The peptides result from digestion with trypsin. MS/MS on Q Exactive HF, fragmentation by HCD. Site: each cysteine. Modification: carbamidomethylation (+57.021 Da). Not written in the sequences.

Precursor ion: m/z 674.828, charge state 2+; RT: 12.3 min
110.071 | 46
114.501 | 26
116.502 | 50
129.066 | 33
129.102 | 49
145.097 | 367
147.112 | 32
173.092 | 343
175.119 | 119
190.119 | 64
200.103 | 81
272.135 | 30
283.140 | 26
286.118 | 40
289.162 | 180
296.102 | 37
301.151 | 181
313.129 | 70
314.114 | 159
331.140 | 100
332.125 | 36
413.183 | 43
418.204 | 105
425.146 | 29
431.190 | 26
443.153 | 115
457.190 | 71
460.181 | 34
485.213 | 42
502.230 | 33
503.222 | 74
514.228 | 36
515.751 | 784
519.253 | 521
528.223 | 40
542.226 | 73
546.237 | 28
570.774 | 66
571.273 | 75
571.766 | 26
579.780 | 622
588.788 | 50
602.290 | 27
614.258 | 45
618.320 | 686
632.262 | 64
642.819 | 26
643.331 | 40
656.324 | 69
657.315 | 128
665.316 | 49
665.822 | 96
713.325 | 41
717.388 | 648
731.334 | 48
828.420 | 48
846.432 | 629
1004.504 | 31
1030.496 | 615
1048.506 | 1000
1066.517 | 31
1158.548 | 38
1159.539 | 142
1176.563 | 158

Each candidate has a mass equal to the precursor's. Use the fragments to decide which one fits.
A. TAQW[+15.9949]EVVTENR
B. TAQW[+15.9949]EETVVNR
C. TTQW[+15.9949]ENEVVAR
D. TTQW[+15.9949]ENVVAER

TAQW[+15.9949]EVVTENR, listed as A. Matched b and y ions per candidate: 15 for A, 11 for B, 1 for C and 1 for D.

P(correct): 90%
Peak identities: 175.12 y1 | 289.16 y2 | 418.20 y3 | 519.25 y4 | 618.32 y5 | 717.39 y6 | 846.43 y7 | 1048.51 y8 | 1176.56 y9 | 588.79 y9^2 | 173.09 b2 | 301.15 b3 | 503.22 b4 | 632.26 b5 | 731.33 b6 | 272.14 y2-NH3 | 502.23 y4-NH3 | 828.42 y7-H2O | 1030.50 y8-H2O | 515.75 y8-H2O^2 | 1158.55 y9-H2O | 1159.54 y9-NH3 | 579.78 y9-H2O^2 | 283.14 b3-H2O | 485.21 b4-H2O | 614.26 b5-H2O | 713.33 b6-H2O | 145.10 a2 | 665.82 p-H2O^2 | 200.10 int AQ | 314.11 int W[+15.9949]E-H2O | 331.14 int QW[+15.9949] | 332.13 int W[+15.9949]E | 413.18 int W[+15.9949]EV-H2O | 431.19 int W[+15.9949]EV | 460.18 int QW[+15.9949]E